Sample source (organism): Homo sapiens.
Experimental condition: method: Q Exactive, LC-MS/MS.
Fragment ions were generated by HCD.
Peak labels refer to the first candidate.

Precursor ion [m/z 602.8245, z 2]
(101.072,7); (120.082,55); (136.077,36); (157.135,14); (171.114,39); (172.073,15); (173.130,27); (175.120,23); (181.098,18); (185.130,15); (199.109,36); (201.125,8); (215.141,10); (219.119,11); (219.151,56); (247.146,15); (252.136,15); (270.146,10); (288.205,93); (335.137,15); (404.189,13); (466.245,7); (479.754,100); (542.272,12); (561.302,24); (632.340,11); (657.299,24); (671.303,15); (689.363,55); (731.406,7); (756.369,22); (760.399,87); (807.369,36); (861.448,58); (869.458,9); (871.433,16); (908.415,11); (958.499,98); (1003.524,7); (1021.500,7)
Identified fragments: 175.120: y1+; 288.205: y2+; 561.302: y5+; 632.340: y6+; 689.363: y7+; 760.399: y8+; 861.448: y9+; 958.499: y10+; 479.754: y10++; 247.146: b2+; 219.151: a2+; 171.114: internal-PT-CO; 181.098: internal-PT-H2O; 199.109: internal-PT; 252.136: internal-PTA-H2O; 270.146: internal-PTA; 120.082: immonium F
First choice: VFPTAGAGTDLR
Estimated confidence: confident
Modifications: none
Formula: C53H85N15O17
Calculated monoisotopic mass: 1203.6248 Da
Error: +8.0 ppm
Explained intensity: 70%
Cleavages seen: 8 of 11
Observed mass: 1203.634 Da